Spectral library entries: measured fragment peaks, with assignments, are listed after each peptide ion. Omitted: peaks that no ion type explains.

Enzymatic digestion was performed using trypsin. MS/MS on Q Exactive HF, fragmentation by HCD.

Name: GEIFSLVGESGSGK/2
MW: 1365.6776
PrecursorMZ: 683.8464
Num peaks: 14
120.081 73 imm F
129.103 16 y1-H2O
147.113 12 y1
187.071 44 b2
261.160 9 internal-IF
272.161 9 a3
300.155 58 b3
348.189 9 y4
435.220 12 y5
621.279 100 y7
720.351 74 y8
833.435 35 y9
920.475 66 y10
1067.547 56 y11
Estimated confidence: 0.99

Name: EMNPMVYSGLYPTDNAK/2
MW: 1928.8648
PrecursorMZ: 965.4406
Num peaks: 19
147.113 10 y1
229.100 29 internal-PM
243.081 9 b2-H2O
261.090 12 b2
328.167 25 internal-PMV
357.123 13 b3-H2O
375.133 11 b3
430.193 22 y4-NH3
447.218 10 y4
454.176 25 b4-H2O
645.320 100 y6
685.271 13 b6-NH3
778.374 9 y14 2+
808.387 37 y7
978.490 29 y9
1065.510 33 y10
1228.587 93 y11
1327.665 10 y12
1555.725 27 y14
Estimated confidence: 0.99

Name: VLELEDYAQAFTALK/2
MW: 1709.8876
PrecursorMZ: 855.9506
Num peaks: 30
130.086 4 y1-NH3
136.076 3 imm Y
147.113 12 y1
185.165 81 a2
213.160 100 b2
215.138 20 internal-LE-CO
225.125 5 internal-LE-H2O
235.107 4 internal-YA
243.134 34 internal-LE
260.197 12 y2
314.208 4 a3
331.235 10 y3
342.202 91 b3
354.164 3 internal-ELE-H2O
356.217 4 internal-LEL
372.175 5 internal-ELE
432.282 22 y4
455.285 6 b4
487.204 6 internal-ELED
579.354 20 y5
584.332 3 b5
650.391 24 y6
699.359 4 b6
778.447 17 y7
849.484 42 y8
1012.548 26 y9
1127.575 50 y10
1256.618 49 y11
1369.711 29 y12
1498.738 23 y13
Estimated confidence: 0.99